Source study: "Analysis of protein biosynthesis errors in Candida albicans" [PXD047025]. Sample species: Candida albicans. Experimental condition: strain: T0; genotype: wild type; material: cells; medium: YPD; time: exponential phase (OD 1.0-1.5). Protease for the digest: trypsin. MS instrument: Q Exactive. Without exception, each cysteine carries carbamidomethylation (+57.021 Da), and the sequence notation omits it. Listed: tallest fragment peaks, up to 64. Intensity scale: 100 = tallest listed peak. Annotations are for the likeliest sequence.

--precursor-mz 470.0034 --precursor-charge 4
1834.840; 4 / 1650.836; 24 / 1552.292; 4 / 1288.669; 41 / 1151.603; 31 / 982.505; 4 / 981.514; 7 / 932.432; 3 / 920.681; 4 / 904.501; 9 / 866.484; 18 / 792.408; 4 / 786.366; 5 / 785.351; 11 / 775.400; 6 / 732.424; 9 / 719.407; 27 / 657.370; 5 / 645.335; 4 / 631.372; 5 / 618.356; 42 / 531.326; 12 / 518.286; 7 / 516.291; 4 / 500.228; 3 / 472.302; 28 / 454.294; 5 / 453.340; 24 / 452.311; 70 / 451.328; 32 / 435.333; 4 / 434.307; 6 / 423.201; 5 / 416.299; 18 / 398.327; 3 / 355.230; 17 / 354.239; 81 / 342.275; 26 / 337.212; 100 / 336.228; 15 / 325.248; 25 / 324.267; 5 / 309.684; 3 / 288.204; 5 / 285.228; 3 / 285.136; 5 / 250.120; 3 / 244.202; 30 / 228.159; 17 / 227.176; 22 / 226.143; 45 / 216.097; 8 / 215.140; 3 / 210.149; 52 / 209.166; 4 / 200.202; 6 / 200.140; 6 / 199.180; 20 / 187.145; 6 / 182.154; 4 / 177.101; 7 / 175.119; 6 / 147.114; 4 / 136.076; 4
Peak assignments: 175.119 y1 +R | 288.204 y2 +L | 416.299 y3 +K | 531.326 y4 +D | 618.356 y5 +S | 309.684 y5^2 | 719.407 y6 +T | 866.484 y7 +F | 981.514 y8 +D | 1151.603 y10 +GL | 1288.669 y11 +H | 775.400 y13^2 +NF | 1650.836 y14 +T | 227.176 b2 +LL | 200.140 y3-NH3^2 | 209.166 b2-H2O | 199.180 a2 | 423.201 int. HGLD | 500.228 int. TNFH
Candidates:
#1 LLTNFHGLDFTSDKLR (0.99)
Elemental formula: C85H133N23O25; Calculated mass: 1875.9843 Da; Matched intensity: 30%; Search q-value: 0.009; Protein: Small ribosomal subunit protein eS1 (RPS1, P40910); Position in protein: 96-111; Peptide ends: one end was not made by the enzyme